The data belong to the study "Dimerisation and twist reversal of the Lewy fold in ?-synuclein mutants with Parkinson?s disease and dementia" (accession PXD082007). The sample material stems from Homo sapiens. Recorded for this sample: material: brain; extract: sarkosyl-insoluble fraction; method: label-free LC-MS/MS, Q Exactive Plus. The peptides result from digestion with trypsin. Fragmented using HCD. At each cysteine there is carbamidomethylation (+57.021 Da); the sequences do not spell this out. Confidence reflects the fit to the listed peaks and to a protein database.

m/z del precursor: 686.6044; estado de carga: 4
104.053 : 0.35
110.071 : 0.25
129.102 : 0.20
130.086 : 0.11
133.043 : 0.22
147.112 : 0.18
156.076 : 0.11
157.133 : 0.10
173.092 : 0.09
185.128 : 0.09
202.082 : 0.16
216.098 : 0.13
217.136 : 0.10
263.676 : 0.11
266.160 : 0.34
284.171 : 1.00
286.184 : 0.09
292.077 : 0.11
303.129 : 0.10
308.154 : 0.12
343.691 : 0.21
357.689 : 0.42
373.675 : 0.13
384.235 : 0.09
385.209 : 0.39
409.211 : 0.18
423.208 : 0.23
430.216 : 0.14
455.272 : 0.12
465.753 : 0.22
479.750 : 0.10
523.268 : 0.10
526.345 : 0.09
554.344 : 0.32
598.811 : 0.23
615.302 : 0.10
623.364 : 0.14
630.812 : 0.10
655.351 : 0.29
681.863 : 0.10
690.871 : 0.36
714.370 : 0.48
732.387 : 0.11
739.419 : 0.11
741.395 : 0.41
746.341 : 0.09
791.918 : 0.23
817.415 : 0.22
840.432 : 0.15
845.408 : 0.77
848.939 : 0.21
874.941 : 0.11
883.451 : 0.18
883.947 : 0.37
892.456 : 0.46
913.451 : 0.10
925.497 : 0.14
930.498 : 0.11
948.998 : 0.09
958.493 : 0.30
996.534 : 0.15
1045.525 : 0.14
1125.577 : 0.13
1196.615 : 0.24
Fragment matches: y1 +K at 147.112, y2 +H at 284.171, y6 at 739.419, y7 +W at 925.497, y8 +A at 996.534, y9 +E at 1125.577, y10 +A at 1196.615, y10++ at 598.811, b3 +VQR at 384.235, b4 +A at 455.272, b5 +V at 554.344, b6 +C at 714.370, b6++ at 357.689, y1-H2O at 129.102, y1-NH3 at 130.086, y2-H2O at 266.160, a5 at 526.345, internal-SNT at 303.129, immonium M at 104.053, immonium H at 110.071, immonium C(cam) at 133.043
Match: VQRAVCM[Oxidation]LSNTTAVAEAWARLDHK
Estimated confidence: high, 90%
PTMs: oxidation on M7
Elemental formula: C116H191N37O36S2
Theoretical neutral mass: 2742.3694 Da
Precursor error: +7.0 ppm
Share of listed intensity explained: 40%
Order taken from the database: V1-R3, M7-V14, A19-D22